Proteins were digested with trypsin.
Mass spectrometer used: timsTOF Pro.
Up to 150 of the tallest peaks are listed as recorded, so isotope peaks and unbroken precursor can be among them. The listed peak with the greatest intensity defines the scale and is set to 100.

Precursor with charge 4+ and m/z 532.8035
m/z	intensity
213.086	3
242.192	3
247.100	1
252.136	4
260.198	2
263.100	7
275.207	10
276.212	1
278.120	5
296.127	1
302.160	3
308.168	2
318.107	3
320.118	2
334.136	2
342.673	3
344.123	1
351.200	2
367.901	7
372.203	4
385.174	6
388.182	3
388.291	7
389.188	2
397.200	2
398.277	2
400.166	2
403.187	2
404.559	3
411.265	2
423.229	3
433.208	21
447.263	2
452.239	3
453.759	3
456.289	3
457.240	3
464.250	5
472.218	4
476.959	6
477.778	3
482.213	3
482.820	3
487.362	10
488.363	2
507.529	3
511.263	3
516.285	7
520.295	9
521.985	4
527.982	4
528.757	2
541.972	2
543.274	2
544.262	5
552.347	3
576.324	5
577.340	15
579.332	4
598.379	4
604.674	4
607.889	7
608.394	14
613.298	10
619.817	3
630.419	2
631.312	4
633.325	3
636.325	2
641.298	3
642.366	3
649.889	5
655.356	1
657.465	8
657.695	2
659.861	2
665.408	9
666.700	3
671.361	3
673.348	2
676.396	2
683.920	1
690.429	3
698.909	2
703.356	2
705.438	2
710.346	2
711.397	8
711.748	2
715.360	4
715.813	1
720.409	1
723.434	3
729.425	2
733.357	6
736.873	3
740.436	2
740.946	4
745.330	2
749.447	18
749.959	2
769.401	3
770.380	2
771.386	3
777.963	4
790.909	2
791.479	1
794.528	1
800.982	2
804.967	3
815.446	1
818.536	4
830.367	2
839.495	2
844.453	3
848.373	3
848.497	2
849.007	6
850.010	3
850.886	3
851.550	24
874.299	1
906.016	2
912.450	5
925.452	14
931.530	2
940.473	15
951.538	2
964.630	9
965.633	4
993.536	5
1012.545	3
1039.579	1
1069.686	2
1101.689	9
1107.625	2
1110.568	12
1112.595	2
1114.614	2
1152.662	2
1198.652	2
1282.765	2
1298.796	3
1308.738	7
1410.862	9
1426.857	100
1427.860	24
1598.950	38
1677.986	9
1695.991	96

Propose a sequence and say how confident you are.
LGFDPTAPDLHLGHAVVLKK
Match confidence: 99%

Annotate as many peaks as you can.
213.09 internal-DP; 275.21 y2; 276.21 y2 isotope; 367.90 y10^3; 385.17 internal-DPTA; 388.29 y3; 433.21 b4; 482.82 y9^2; 487.36 y4; 488.36 y4 isotope; 607.89 y11^2; 613.30 b6-18; 631.31 b6; 657.47 y6; 665.41 y12^2; 740.44 y14-18^2; 749.45 y14^2; 794.53 y7; 839.50 y16-18^2; 848.50 y16^2; 851.55 y8; 906.02 y17^2; 964.63 y9; 965.63 y9 isotope; 1101.69 y10; 1426.86 y13; 1427.86 y13 isotope; 1598.95 y15; 1677.99 y16-18; 1695.99 y16

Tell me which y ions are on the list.
y2, y3, y4, y6, y7, y8, y9, y10, y11, y12, y13, y14, y15, y16 and y17.

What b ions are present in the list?
b4 and b6.

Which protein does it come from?
Tyrosine--tRNA ligase (SAMN05444388_104199, A0A1M5MKE5), residues 38 to 57.